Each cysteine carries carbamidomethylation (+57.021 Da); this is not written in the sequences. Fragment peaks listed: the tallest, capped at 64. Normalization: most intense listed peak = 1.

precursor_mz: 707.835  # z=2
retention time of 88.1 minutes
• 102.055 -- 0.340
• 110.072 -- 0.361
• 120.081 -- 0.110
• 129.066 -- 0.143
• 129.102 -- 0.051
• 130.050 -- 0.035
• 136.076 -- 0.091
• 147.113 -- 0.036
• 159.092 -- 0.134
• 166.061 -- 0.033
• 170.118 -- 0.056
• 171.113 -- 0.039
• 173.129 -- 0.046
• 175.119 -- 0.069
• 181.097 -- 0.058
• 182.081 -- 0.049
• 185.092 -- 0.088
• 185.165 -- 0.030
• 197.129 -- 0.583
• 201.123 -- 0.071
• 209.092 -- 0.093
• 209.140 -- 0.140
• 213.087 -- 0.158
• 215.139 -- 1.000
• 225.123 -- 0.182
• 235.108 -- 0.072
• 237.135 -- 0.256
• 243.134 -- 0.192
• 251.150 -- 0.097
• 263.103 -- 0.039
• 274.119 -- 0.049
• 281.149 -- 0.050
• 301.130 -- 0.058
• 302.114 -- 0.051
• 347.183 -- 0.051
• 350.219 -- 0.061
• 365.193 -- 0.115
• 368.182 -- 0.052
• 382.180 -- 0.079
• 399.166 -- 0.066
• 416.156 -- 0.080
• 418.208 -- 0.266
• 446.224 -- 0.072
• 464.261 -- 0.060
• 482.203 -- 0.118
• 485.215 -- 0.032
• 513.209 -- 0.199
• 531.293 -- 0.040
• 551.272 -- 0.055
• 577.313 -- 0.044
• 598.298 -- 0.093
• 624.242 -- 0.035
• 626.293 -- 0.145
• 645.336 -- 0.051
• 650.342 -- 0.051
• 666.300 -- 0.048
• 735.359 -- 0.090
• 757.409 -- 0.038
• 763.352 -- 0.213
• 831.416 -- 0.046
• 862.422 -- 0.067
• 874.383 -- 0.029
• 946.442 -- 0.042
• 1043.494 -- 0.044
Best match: EIEPDWNIHVY (prob. 0.99)
Monoisotopic mass: 1413.6565 Da; Backbone bonds with an ion: 9 of 10; Source protein: Probable malate:quinone oxidoreductase 2 (mqo2, P65424); Cleavage: one end was not made by the enzyme
Labelled peaks:
• 102.055 -- 0.340 (a1)
• 110.072 -- 0.361 (Imm-H)
• 120.081 -- 0.110 (?)
• 129.066 -- 0.143 (?)
• 129.102 -- 0.051 (?)
• 130.050 -- 0.035 (?)
• 136.076 -- 0.091 (Imm-Y)
• 147.113 -- 0.036 (?)
• 159.092 -- 0.134 (Imm-W)
• 166.061 -- 0.033 (?)
• 170.118 -- 0.056 (?)
• 171.113 -- 0.039 (?)
• 173.129 -- 0.046 (?)
• 175.119 -- 0.069 (?)
• 181.097 -- 0.058 (?)
• 182.081 -- 0.049 (y1)
• 185.092 -- 0.088 (?)
• 185.165 -- 0.030 (?)
• 197.129 -- 0.583 (?)
• 201.123 -- 0.071 (?)
• 209.092 -- 0.093 (?)
• 209.140 -- 0.140 (?)
• 213.087 -- 0.158 (?)
• 215.139 -- 1.000 (a2)
• 225.123 -- 0.182 (b2-18)
• 235.108 -- 0.072 (?)
• 237.135 -- 0.256 (?)
• 243.134 -- 0.192 (b2)
• 251.150 -- 0.097 (?)
• 263.103 -- 0.039 (?)
• 274.119 -- 0.049 (?)
• 281.149 -- 0.050 (y2)
• 301.130 -- 0.058 (?)
• 302.114 -- 0.051 (?)
• 347.183 -- 0.051 (?)
• 350.219 -- 0.061 (internal IHV)
• 365.193 -- 0.115 (internal NIH)
• 368.182 -- 0.052 (?)
• 382.180 -- 0.079 (?)
• 399.166 -- 0.066 (internal PDW)
• 416.156 -- 0.080 (internal DWN)
• 418.208 -- 0.266 (y3)
• 446.224 -- 0.072 (?)
• 464.261 -- 0.060 (internal NIHV)
• 482.203 -- 0.118 (?)
• 485.215 -- 0.032 (?)
• 513.209 -- 0.199 (internal PDWN)
• 531.293 -- 0.040 (y4)
• 551.272 -- 0.055 (internal WNIH)
• 577.313 -- 0.044 (?)
• 598.298 -- 0.093 (?)
• 624.242 -- 0.035 (?)
• 626.293 -- 0.145 (internal PDWNI)
• 645.336 -- 0.051 (y5)
• 650.342 -- 0.051 (?)
• 666.300 -- 0.048 (?)
• 735.359 -- 0.090 (?)
• 757.409 -- 0.038 (?)
• 763.352 -- 0.213 (internal PDWNIH)
• 831.416 -- 0.046 (y6)
• 862.422 -- 0.067 (?)
• 874.383 -- 0.029 (?)
• 946.442 -- 0.042 (y7)
• 1043.494 -- 0.044 (y8)

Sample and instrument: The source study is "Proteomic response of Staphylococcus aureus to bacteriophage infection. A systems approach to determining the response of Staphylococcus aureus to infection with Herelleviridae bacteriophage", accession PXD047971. Sampled organism(s): Staphylococcus aureus. Recorded for this sample: strain: SA191REV (sequence type 239); material: cells; medium: LB. Protein cleavage by trypsin. These spectra were measured on Q Exactive HF.